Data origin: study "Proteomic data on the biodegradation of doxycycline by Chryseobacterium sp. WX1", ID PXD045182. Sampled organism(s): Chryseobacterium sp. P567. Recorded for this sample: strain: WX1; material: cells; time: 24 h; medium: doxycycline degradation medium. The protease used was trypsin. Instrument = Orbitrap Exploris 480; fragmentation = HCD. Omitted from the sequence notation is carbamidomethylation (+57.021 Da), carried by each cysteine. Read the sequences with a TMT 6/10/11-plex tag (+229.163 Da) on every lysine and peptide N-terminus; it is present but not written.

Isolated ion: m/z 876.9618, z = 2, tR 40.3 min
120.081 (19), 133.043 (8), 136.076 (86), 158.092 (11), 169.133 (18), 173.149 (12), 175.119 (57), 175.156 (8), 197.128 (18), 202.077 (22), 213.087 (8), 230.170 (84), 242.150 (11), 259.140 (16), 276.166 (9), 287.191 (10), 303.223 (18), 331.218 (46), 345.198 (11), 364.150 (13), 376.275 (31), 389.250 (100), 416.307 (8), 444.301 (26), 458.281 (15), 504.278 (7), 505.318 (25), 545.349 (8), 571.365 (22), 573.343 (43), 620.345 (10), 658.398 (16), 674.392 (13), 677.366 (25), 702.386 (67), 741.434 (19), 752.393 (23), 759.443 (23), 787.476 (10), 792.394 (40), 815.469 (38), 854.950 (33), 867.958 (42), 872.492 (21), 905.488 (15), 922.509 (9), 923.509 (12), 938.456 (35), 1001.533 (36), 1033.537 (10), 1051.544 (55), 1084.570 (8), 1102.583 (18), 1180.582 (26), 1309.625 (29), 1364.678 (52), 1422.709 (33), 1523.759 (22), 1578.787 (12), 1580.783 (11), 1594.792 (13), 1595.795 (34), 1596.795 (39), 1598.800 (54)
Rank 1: TLEEIGETFDLTR
Assignment confidence: firm, 99%
Alternative assignments: -
Modified residues: only the fixed ones
Precursor error: -3.1 ppm
Explained intensity: 59%
Cleavages seen: 12 of 12
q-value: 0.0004
Observed mass: 1751.909 Da
Termini: one end was not made by the enzyme
Order not fixed by the main ion series: none
Peak labels: 120.081 is imm F, 158.092 is y1-17, 175.119 is y1, 230.170 is tag ion, 259.140 is y2-17, 276.166 is y2, 303.223 is a1, 331.218 is b1, 364.150 is int. TFD, 389.250 is y3, 416.307 is a2, 444.301 is b2, 504.278 is y4, 545.349 is a3, 573.343 is b3, 674.392 is a4, 702.386 is b4, 752.393 is y6, 787.476 is a5, 815.469 is b5, 867.958 is precursor-18^2+, 872.492 is b6, 938.456 is y8, 1001.533 is b7, 1033.537 is y9-18, 1051.544 is y9, 1084.570 is b8-18, 1102.583 is b8, 1180.582 is y10, 1309.625 is y11, 1364.678 is b10, 1422.709 is y12